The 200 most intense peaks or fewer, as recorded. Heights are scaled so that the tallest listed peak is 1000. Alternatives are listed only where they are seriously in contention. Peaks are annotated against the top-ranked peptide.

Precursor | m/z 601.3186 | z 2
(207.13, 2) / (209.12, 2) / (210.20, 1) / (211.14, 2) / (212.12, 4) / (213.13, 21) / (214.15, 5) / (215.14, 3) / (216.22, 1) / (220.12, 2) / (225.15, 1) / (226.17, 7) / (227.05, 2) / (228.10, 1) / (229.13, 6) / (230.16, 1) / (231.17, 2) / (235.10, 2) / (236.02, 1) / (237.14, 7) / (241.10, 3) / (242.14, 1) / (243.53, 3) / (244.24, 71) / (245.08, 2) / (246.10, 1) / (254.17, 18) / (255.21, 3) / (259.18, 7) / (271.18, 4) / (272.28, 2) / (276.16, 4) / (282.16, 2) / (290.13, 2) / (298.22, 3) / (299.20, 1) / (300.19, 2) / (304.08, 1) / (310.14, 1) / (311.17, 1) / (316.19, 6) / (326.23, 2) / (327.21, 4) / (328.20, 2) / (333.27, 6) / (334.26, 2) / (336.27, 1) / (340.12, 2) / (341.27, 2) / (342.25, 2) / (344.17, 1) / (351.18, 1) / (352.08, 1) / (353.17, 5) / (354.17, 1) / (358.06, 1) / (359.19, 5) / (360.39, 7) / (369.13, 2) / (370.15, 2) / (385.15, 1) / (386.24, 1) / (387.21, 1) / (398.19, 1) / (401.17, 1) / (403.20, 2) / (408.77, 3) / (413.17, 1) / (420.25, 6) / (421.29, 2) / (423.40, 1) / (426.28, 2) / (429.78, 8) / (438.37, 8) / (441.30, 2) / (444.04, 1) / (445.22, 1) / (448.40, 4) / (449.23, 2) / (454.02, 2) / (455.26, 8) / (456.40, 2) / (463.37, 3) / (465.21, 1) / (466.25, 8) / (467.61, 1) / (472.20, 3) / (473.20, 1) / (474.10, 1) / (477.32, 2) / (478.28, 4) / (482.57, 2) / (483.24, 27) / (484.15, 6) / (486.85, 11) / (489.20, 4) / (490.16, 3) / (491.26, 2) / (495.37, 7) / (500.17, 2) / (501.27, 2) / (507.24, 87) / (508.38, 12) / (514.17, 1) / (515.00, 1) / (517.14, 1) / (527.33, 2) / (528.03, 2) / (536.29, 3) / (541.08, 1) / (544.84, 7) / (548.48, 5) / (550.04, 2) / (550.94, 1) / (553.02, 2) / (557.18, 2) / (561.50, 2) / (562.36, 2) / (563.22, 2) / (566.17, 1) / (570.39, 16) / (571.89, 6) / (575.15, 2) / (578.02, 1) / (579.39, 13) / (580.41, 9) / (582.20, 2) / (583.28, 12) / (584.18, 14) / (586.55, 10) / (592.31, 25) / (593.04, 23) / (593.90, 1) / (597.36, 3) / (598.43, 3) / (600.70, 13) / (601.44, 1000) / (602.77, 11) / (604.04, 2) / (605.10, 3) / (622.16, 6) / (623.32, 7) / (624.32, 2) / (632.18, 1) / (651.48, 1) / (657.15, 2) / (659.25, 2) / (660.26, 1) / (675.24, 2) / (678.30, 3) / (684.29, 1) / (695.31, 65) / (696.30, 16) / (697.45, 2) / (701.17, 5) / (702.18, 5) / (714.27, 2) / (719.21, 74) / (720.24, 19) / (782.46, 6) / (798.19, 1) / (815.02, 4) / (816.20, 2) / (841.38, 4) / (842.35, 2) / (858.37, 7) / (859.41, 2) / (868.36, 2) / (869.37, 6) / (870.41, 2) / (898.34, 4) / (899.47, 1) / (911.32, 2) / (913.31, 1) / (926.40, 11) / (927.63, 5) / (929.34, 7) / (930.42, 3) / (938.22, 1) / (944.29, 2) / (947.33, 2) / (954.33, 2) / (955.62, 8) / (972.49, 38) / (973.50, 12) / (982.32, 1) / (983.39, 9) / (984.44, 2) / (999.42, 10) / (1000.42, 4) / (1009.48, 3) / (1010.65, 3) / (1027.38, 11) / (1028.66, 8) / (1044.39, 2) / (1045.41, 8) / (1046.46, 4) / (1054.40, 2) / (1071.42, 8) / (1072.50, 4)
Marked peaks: 276.16 y2+ +TR, 420.25 y4+ +SG, 507.24 y5+ +S, 254.17 y5++, 622.16 y6+ +D, 719.21 y7+ +P, 360.39 y7++, 438.37 y8++ +R, 544.84 y10++ +VN, 213.13 b2+ +LV, 327.21 b3+ +N, 483.24 b4+ +R, 695.31 b6+ +PD, 869.37 b8+ +SS, 926.40 b9+ +G, 1027.38 b10+ +T, 259.18 y2-NH3+, 489.20 y5-H2O+, 858.37 y8-NH3+, 1071.42 y10-NH3+, 466.25 b4-NH3+, 562.36 b5-H2O+, 678.30 b6-NH3+, 1009.48 b10-H2O+, 455.26 a4+, 999.42 a10+, 592.31 precursor-H2O++, 421.29 y4+ isotope, 484.15 b4+ isotope, 508.38 y5+ isotope, 696.30 b6+ isotope, 720.24 y7+ isotope, 859.41 y8-NH3+ isotope, 870.41 b8+ isotope, 1072.50 y10-NH3+ isotope
Leading candidate: LVNRPDSSGTR
Confidence: 99%
Modified residues: none
Elemental formula: C48H84N18O18
Bond coverage: 10 of 10
Source protein: Phosphate-binding protein PstS (pstS, P46338)
Taxon: Bacillus subtilis
Specificity: one end was not made by the enzyme
Stretches of unproven order: none

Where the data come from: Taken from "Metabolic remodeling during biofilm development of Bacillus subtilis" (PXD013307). Taxonomy: Bacillus subtilis subsp. subtilis NCIB 3610 = ATCC 6051 = DSM 10. Sample details: strain: NCIB 3610; material: pellicle biofilm cells; time: 28 h. The digestion used trypsin. Method used for fragmentation: HCD. Low-resolution MS/MS; allow 0.5 m/z on fragment masses.